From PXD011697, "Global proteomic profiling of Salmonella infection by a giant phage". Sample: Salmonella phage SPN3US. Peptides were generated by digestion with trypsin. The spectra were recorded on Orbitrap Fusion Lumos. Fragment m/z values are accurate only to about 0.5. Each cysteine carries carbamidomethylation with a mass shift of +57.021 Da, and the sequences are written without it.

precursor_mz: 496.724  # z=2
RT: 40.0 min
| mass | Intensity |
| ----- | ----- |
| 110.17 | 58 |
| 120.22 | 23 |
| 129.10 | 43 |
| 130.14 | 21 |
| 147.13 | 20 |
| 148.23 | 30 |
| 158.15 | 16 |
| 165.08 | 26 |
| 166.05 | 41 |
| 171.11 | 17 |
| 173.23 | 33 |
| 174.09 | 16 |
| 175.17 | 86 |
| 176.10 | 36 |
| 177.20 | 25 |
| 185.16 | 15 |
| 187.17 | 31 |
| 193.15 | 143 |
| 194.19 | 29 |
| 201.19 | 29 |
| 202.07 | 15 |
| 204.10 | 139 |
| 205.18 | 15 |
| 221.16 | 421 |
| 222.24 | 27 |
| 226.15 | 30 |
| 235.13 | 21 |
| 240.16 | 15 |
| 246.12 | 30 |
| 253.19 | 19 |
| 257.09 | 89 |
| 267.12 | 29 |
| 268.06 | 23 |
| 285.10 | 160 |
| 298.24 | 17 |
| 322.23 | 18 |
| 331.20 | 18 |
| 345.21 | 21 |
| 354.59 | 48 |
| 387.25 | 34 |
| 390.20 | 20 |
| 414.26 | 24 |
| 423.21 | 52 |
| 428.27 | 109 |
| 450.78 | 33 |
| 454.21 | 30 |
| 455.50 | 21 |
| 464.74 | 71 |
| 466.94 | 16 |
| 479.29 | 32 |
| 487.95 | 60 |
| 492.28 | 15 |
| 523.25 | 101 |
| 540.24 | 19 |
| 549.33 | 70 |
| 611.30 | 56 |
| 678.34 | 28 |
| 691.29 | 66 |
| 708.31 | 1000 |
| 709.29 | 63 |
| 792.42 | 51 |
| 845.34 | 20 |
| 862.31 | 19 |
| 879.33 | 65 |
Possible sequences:
  M[Oxidation]HPAW[Dioxidation]FR - 0.90
Modified residues: oxidation on M1 and dioxidation on W5; Bonds covered: 3 of 6; Precursor neutral mass: 991.433 Da
Annotated peaks: 110.17 -> Imm-H; 175.17 -> y1; 257.09 -> a2; 267.12 -> b2-18; 285.10 -> b2; 523.25 -> y3-17; 611.30 -> y4; 691.29 -> y5-17; 708.31 -> y5; 709.29 -> y5+i